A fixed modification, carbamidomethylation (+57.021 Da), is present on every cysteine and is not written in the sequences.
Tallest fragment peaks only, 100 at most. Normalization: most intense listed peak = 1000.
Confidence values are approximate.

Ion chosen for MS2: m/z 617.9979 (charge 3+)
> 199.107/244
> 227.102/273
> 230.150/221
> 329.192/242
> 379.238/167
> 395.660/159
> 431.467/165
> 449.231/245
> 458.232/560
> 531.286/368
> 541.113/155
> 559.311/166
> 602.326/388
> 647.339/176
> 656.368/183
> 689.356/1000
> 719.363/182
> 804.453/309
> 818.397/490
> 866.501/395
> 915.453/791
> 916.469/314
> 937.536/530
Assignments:
int. TP 199.107
int. EP 227.102
b2 230.150
y3 329.192
y9-H2O²⁺ 449.231
y9²⁺ 458.232
y5 531.286
b5 559.311
y6 602.326
y13²⁺ 647.339
b6 656.368
y7 689.356
y8 818.397
b8 866.501
y9 915.453
b9 937.536
Candidates, best first:
  TKVTEPPIAPESATTPGR	high, 99%
Formula: C80H134N22O28; Monoisotopic mass: 1850.9738 Da; Precursor error: -1.0 ppm; Explained intensity: 81%; Cleavages seen: 10 of 17; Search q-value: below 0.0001; Protein: UV excision repair protein RAD23 (RAD23, P32628); Protein positions: 80-97; Protein's organism: Saccharomyces cerevisiae; Precursor neutral mass: 1850.972 Da; Stretches of unproven order: T1-K2, V3-E5, P7-I8, P16-R18

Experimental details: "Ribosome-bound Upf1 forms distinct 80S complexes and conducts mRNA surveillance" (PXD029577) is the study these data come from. Derived from Saccharomyces cerevisiae. Experimental condition: method: Orbitrap Fusion Lumos, C-terminal FLAG tag dataset. Protease for the digest: trypsin.